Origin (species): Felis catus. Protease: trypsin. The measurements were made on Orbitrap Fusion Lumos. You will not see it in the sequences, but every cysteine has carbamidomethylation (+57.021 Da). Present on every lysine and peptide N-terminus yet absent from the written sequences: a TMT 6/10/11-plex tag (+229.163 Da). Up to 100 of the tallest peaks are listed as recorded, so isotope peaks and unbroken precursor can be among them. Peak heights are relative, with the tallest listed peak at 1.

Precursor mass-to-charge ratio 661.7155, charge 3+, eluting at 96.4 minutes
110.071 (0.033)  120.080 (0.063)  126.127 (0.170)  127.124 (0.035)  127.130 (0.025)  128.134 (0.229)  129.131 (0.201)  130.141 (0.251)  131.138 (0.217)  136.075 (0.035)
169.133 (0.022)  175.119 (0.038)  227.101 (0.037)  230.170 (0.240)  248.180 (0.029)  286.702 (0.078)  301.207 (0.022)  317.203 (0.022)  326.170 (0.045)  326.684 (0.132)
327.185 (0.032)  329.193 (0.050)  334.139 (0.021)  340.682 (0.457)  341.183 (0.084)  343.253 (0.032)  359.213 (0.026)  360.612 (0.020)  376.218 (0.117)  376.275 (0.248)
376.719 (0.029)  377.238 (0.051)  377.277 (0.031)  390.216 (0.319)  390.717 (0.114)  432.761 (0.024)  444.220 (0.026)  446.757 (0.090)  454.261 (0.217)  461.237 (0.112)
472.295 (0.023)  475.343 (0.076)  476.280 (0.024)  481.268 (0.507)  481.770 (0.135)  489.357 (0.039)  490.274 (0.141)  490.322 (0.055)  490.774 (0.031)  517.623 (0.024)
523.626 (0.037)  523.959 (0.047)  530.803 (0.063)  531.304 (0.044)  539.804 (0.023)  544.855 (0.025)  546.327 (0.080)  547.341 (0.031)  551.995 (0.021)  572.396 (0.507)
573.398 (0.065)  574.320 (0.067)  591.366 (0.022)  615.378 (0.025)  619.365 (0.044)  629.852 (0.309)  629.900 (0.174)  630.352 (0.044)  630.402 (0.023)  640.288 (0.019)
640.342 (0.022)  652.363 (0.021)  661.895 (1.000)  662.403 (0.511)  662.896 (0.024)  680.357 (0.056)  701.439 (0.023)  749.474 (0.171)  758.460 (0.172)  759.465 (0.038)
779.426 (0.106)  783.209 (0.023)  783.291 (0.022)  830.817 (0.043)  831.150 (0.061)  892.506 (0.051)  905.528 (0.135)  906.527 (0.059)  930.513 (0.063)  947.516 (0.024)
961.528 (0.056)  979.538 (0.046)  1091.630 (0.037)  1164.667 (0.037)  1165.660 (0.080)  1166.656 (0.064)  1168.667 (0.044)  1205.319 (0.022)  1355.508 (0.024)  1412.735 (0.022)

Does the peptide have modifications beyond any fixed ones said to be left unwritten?
No, nothing to report.

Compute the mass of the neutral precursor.
It comes to 1982.125 Da, via (m/z − 1.00728) × 3.

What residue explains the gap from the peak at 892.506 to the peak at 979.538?
The match is serine (S): gap 87.032, residue mass 87.032.

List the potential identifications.
  SHPEVISVFGEPVK: 99%

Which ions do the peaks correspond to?
481.268 → b7-H2O^2
572.396 → y3
340.682 → b4^2
390.216 → b5^2
130.141 → reporter
376.275 → y1
230.170 → tag ion
128.134 → reporter
454.261 → b2
131.138 → reporter
129.131 → reporter
758.460 → y5
126.127 → reporter
490.274 → b7^2
481.770 → b7-H2O^2 isotope
905.528 → y6
390.717 → b5^2 isotope
779.426 → b5
446.757 → b6^2
341.183 → b4^2 isotope
286.702 → y3^2
475.343 → y2
573.398 → y3 isotope
120.080 → Imm-F
530.803 → b8-H2O^2
906.527 → y6 isotope
961.528 → b7-H2O
680.357 → b4
892.506 → b6
979.538 → b7
326.170 → PEV internal
531.304 → b8-H2O^2 isotope
759.465 → y5 isotope
1091.630 → y8
227.101 → PE internal
127.124 → reporter
110.071 → Imm-H
377.277 → y1 isotope
490.774 → b7^2 isotope
127.130 → reporter
539.804 → b8^2
701.439 → y4
317.203 → b1
334.139 → FGE internal
652.363 → a4

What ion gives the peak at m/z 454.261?
The ion b2 accounts for m/z 454.261: the first 2 residues (SH), charge 1+.

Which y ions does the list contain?
y1, y2, y3, y4, y5, y6 and y8.